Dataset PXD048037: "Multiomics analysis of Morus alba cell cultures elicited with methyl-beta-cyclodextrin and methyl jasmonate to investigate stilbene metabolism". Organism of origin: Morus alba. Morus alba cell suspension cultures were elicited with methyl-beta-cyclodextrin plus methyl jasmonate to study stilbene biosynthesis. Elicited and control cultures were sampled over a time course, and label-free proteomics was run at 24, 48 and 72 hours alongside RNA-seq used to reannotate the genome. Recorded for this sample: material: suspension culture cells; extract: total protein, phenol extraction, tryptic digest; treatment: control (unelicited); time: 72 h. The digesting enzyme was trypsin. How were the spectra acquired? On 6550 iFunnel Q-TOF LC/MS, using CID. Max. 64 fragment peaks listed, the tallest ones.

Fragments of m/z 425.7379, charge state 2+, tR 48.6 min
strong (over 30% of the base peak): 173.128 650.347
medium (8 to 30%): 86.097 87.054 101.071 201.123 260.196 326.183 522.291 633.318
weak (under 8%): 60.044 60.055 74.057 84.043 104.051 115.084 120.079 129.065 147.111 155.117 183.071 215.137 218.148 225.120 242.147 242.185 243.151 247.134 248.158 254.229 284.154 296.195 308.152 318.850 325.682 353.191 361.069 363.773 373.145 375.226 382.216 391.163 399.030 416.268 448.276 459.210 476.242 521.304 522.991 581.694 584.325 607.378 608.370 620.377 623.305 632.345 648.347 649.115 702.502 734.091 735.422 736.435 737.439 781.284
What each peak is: a1 at 60.044; Imm-Q-17 at 84.043; Imm-L/I at 86.097; Imm-Q at 101.071; Imm-F at 120.079; y1 at 147.111; a2 at 173.128; b2 at 201.123; LQ internal at 242.147; y2-18 at 242.185; y2 at 260.196; y5(2+) at 325.682; y3 at 375.226; y6(2+) at 382.216; b4 at 476.242; y4 at 522.291; y5-18 at 632.345; y5-17 at 633.318; y5 at 650.347
Peptide matches:
- SLQFDLK, very strong, 99%
Modified residues: none; Chemical formula: C39H63N9O12; Monoisotopic mass: 849.4596 Da; Backbone bonds with an ion: 6 of 6; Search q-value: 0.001; Protein: Heterodimeric geranylgeranyl pyrophosphate synthase small subunit (L484_001146, W9RIP4); Residues: 37-43; Measured neutral mass: 849.461 Da; Residues the ladder does not order: none